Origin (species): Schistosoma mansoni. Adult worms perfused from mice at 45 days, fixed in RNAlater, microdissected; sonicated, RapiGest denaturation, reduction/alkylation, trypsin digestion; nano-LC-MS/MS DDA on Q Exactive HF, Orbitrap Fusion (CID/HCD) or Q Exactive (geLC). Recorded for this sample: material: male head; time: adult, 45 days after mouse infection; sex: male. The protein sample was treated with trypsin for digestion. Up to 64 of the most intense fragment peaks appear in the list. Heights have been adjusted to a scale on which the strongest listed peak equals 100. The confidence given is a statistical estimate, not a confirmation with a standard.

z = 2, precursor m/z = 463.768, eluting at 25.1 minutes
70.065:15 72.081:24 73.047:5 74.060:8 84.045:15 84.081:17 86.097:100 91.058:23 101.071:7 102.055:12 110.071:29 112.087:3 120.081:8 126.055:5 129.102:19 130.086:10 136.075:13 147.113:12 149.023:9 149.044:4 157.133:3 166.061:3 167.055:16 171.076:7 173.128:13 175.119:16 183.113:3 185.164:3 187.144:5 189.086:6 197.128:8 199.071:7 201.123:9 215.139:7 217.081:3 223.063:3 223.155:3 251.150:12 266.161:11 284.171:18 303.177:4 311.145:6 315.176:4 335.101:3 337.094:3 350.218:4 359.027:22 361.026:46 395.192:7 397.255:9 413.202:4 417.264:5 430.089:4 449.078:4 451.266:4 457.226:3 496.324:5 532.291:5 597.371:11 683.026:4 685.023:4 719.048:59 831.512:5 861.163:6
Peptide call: ESLTVLHK
Match probability: 99%
Other contenders: n/a
PTMs: none
Formula: C41H71N11O13
Matched intensity: 45%
Source protein: Pyruvate kinase (A0A5K4EZZ9)
Order not fixed by the main ion series: E1-S2
Fragment assignments: 72.081 [Imm-V] | 74.060 [Imm-T] | 84.045 [Imm-E-H2O] | 84.081 [Imm-K-NH3] | 86.097 [Imm-L/I] | 102.055 [a1] | 110.071 [Imm-H] | 129.102 [y1-H2O] | 130.086 [y1-NH3] | 147.113 [y1] | 189.086 [a2] | 199.071 [b2-H2O] | 217.081 [b2] | 266.161 [y2-H2O] | 284.171 [y2] | 350.218 [internal VLH] | 397.255 [y3] | 413.202 [b4-H2O] | 451.266 [internal TVLH] | 496.324 [y4] | 597.371 [y5]